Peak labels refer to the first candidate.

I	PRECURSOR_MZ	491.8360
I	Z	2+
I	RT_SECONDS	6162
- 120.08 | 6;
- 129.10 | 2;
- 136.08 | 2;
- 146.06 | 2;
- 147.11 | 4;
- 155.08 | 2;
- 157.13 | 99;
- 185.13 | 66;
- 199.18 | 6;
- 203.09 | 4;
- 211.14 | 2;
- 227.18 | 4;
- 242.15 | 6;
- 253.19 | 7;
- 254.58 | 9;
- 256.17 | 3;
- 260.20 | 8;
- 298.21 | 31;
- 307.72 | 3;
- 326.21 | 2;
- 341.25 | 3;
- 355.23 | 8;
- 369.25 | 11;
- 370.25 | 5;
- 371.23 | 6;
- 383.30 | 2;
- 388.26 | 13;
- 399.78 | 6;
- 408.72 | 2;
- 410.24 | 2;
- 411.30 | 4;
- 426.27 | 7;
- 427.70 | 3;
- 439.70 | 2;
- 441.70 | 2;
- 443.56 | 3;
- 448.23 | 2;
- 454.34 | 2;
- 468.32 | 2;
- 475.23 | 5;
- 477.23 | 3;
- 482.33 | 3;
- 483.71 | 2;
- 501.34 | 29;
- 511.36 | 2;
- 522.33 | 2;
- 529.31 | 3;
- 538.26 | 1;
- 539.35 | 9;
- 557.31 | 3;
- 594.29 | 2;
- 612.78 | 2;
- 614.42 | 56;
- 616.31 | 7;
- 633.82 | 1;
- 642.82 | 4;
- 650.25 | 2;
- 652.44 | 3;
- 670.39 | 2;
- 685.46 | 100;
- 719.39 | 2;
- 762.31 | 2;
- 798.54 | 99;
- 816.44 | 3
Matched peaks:
ion	m/z
y1 +K	147.11
y2 +L	260.20
y3 +Q	388.26
y4 +L	501.34
y5 +L	614.42
y5^2	307.72
y6 +A	685.46
y7 +L	798.54
y7^2	399.78
b2 +AL	185.13
b3 +L	298.21
b4 +A	369.25
b5 +L	482.33
y1-18	129.10
y3-18	370.25
y3-17	371.23
a2	157.13
a4	341.25
a5	454.34
internal-LL-28	199.18
internal-LL	227.18
internal-LQ	242.15
internal-LLQ	355.23
internal-LLAL	411.30
internal-ALLQ	426.27
internal-LLQL	468.32
ID: ALLALLQLK
Certainty: 99%
Chemical formula: C47H87N11O11; Calculated mass: 981.6587 Da; Bonds covered: 7 of 8; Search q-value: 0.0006; Source protein: Complement C3 (C3, P01024); Protein's organism: Homo sapiens; Observed mass: 981.657 Da; Specificity: one end was not made by the enzyme; Residues whose order the peaks leave open: A1-L2

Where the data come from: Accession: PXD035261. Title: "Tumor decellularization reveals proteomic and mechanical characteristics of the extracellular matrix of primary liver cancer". The sample under study is from Homo sapiens. The proteins were cleaved with trypsin. Data were collected with HCD fragmentation on Orbitrap Fusion Lumos.